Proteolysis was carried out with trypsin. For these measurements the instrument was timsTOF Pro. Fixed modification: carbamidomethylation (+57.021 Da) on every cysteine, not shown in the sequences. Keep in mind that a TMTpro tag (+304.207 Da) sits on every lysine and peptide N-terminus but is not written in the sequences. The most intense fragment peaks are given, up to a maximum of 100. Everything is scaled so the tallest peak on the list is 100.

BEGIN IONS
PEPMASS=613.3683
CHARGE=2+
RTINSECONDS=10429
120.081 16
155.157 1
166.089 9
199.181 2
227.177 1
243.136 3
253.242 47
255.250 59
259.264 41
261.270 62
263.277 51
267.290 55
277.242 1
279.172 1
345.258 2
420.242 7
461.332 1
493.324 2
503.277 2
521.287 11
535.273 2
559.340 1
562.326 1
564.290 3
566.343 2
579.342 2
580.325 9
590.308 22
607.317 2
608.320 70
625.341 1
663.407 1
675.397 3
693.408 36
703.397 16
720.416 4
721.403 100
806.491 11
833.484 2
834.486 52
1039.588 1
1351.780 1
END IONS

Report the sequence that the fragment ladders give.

For the precursor at m/z 613.3683 in charge state 2+, the neutral mass is 1224.722 Da.

y ladder, read from the C-terminal end, beginning with water plus a proton (19.018):
y1 166.089: +147.071 = F
y2 279.172: +113.083 = L/I
y? 806.491: +527.319 = a gap, not read here
The gap from the last y ion to the whole peptide (MH+) is 419.24, which corresponds to D with the terminal +304.21

Here is the b series, read from the N-terminus and starting from a proton (1.007):
b1 420.242: +419.235 = D with the terminal +304.21
b2 521.287: +101.045 = T
b3 608.320: +87.033 = S
b4 721.403: +113.083 = L/I
b5 834.486: +113.083 = L/I
Last b ion to whole peptide (MH+, less water): 373.23 = a gap, not read here

Given the precursor mass, the b ion at 834.486 and the y ion at 279.172 break bonds that are 113.08 apart: L/I

The peptide that matches is DTSLLILF, with a calculated mass of 1224.729 Da. The steps do not tell L from I, so the letters chosen there are not shown by the ladders.

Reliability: 99%
Peak annotations: immonium F = 120.081, y1 = 166.089, int(LL-CO) = 199.181, int(LL) = 227.177, y2 = 279.172, b1 = 420.242, b2-H2O = 503.277, b2 = 521.287, a3 = 580.325, b3-H2O = 590.308, b3 = 608.320, a4 = 693.408, b4-H2O = 703.397, b4 = 721.403, y7 = 806.491, b5 = 834.486